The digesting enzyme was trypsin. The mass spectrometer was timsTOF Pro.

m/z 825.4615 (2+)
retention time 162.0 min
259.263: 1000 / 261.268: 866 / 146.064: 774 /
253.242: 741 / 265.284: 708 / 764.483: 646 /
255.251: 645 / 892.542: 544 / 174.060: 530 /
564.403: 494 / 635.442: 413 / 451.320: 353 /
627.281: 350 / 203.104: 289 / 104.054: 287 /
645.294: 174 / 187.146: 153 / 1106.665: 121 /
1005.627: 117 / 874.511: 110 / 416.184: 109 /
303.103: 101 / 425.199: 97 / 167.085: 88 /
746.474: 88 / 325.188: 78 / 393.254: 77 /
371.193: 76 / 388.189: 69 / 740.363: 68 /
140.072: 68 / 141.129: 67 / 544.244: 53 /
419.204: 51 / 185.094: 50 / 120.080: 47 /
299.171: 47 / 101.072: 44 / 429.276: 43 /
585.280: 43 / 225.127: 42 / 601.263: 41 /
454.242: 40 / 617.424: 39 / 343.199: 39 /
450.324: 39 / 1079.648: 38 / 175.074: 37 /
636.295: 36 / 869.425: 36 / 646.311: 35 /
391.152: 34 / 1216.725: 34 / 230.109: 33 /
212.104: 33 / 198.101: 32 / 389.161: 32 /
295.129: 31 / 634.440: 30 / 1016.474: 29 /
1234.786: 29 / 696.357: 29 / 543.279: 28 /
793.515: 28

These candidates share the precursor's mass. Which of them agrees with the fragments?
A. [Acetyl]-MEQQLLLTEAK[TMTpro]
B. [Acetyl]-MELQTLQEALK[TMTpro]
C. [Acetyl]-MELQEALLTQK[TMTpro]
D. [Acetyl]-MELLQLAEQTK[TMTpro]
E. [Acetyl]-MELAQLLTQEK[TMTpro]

[Acetyl]-MELQTLQEALK[TMTpro], choice B.

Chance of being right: 99%
Marked peaks: 451.320: y1 +K[TMTpro]; 564.403: y2 +L; 635.442: y3 +A; 764.483: y4 +E; 892.542: y5 +Q; 1005.627: y6 +L; 1106.665: y7 +T; 174.060: b1 +[Acetyl]-M; 303.103: b2 +E; 416.184: b3 +L; 544.244: b4 +Q; 645.294: b5 +T; 746.474: y4-H2O; 1216.725: y8-H2O; 627.281: b5-H2O; 740.363: b6-H2O; 146.064: a1; 388.189: a3; 325.188: LQT-H2O internal; 343.199: LQT internal; 371.193: ELQ internal; 101.072: Q immonium; 104.054: M immonium